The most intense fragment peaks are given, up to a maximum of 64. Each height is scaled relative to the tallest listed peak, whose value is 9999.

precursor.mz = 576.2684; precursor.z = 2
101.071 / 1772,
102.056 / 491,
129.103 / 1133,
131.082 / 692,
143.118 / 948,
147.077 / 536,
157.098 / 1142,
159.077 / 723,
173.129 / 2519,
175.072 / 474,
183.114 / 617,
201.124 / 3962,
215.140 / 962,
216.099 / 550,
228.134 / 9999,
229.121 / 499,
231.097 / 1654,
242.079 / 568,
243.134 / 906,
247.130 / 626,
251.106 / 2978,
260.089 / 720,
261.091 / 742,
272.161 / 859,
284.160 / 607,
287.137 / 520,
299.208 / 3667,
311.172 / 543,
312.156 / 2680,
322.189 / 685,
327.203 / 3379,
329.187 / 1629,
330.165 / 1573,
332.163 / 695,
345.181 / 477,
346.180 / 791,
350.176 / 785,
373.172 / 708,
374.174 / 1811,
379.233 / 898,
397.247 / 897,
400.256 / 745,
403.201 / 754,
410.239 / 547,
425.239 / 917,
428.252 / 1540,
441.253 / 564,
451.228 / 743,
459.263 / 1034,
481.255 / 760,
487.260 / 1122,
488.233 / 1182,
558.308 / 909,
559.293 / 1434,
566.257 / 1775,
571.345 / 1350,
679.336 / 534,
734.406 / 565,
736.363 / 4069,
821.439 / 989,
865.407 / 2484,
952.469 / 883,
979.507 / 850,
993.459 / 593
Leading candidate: ASQEGLDEFR
How sure: 0.99
Chemical formula: C48H74N14O19
Theoretical neutral mass: 1150.5255 Da
Precursor error: -2.8 ppm
Bond coverage: 7 of 9
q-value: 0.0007
Protein: Subtilase family protein (SAMN02745218_00643, A0A1M4VEK0)
Position in protein: 97-106
Measured neutral mass: 1150.522 Da
Specificity: one end was not made by the enzyme
Marked peaks: 322.189 y2 | 451.228 y3 | 566.257 y4 | 679.336 y5 | 736.363 y6 | 865.407 y7 | 993.459 y8 | 159.077 b2 | 287.137 b3 | 488.233 y8-H2O 2+ | 131.082 a2 | 101.071 immonium Q | 102.056 immonium E

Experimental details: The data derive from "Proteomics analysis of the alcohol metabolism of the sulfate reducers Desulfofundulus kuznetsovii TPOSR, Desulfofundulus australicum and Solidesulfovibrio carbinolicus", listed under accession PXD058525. Digest: trypsin. Spectra were acquired by HCD fragmentation; the instrument was Orbitrap Exploris 480.